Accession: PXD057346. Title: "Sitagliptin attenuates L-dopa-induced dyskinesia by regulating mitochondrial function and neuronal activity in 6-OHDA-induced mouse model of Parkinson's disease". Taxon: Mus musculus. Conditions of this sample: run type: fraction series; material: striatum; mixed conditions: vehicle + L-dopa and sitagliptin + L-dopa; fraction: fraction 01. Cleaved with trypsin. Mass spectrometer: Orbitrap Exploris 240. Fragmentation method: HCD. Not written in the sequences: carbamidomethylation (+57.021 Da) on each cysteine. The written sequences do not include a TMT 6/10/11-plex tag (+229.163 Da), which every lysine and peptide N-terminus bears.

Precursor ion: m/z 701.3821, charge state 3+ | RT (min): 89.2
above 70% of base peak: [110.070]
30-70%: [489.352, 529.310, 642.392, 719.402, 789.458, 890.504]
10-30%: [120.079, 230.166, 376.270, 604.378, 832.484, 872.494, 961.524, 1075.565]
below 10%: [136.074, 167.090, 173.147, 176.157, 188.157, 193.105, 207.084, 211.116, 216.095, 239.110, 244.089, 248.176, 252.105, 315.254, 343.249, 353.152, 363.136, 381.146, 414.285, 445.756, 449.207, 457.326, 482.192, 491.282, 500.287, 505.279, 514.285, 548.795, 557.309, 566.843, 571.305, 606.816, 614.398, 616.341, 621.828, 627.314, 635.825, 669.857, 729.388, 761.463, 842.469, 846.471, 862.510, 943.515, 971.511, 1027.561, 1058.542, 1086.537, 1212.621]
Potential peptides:
1) IADLFTHNEIDDLK - 0.99
Elemental formula: C89[13C]8H154N20[15N]2O29
Theoretical neutral mass: 2101.1461 Da
Error: -10.3 ppm
Share of listed intensity explained: 92%
Protein match: SANT and BTB domain regulator of class switch recombination (Sanbr, Q68FF0)
Position in protein: 276-289
Species: Mus musculus
Measured neutral mass: 2101.124 Da
Annotated peaks:
- imm H, 110.070
- imm F, 120.079
- internal TH-CO, 211.116
- internal NE-CO, 216.095
- intact tag, 230.166
- internal TH, 239.110
- internal NE, 244.089
- internal HN, 252.105
- a1, 315.254
- b1, 343.249
- internal THN, 353.152
- internal HNE-H2O, 363.136
- y1, 376.270
- internal HNE, 381.146
- b2, 414.285
- internal THNE, 482.192
- y2, 489.352
- b7-H2O(2+), 505.279
- b7(2+), 514.285
- b3, 529.310
- b8(2+), 571.305
- y3, 604.378
- y8(2+), 606.816
- a4, 614.398
- b9-NH3(2+), 627.314
- b9(2+), 635.825
- b4, 642.392
- y4, 719.402
- a5, 761.463
- b5, 789.458
- y5, 832.484
- a6, 862.510
- b6-H2O, 872.494
- b6, 890.504
- y6-H2O, 943.515
- y6, 961.524
- b7, 1027.561
- y7-NH3, 1058.542
- y7, 1075.565
- y8, 1212.621